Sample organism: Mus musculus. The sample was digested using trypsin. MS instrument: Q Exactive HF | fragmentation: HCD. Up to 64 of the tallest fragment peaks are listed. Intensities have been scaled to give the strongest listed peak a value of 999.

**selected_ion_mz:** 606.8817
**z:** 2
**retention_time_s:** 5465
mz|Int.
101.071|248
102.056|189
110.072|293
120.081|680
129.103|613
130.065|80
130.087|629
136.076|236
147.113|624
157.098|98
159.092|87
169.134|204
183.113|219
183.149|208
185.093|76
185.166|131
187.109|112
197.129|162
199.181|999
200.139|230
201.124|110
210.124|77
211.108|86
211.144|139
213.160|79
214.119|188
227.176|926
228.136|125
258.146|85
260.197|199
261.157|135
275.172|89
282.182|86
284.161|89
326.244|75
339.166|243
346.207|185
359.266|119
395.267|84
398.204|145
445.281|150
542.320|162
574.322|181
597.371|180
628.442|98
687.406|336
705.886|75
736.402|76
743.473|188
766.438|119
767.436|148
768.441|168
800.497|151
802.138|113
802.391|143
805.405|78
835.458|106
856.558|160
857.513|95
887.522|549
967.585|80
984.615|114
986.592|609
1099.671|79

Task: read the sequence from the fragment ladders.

The neutral mass is 1211.749 Da for the 2+ precursor at m/z 606.8817.

y ions read from the C-terminal end; the starting point is water plus a proton (19.018):
y1 147.113: +128.095 = K
y2 275.172: +128.059 = Q
y3 346.207: +71.035 = A
y4 445.281: +99.074 = V
y5 574.322: +129.041 = E
y6 687.406: +113.084 = L/I
y7 800.497: +113.091 = L/I
y8 887.522: +87.025 = S
y9 986.592: +99.070 = V
y10 1099.671: +113.079 = L/I
From the last y ion up to MH+: 113.09 = L/I

With a proton (1.007) as the starting point, the b ladder from the N-terminus reads:
b2 227.176: +226.169 = perhaps L/I + L/I
b3 326.244: +99.068 = V

The spectrum is assigned to ILVSLIEVAQK, calculated mass 1211.749 Da. The steps do not tell L from I, so the letters chosen there are not shown by the ladders.

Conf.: 0.99
Fragment assignments: a(2) at 199.181; b(2) at 227.176; y(1)-NH3 at 130.087; y(1) at 147.113; y(1)-H2O at 129.103; y(9) at 986.592; y(8) at 887.522; y(6) at 687.406; Q immonium at 101.071; int. SL-H2O at 183.113; E immonium at 102.056; y(3) at 346.207; y(5) at 574.322; y(7) at 800.497; y(4) at 445.281; int. LV-CO at 185.166; int. VS at 187.109; int. SL at 201.124; y(2) at 275.172; y(2)-NH3 at 258.146; b(4)-H2O at 395.267; y(10) at 1099.671; int. LV at 213.160; b(3) at 326.244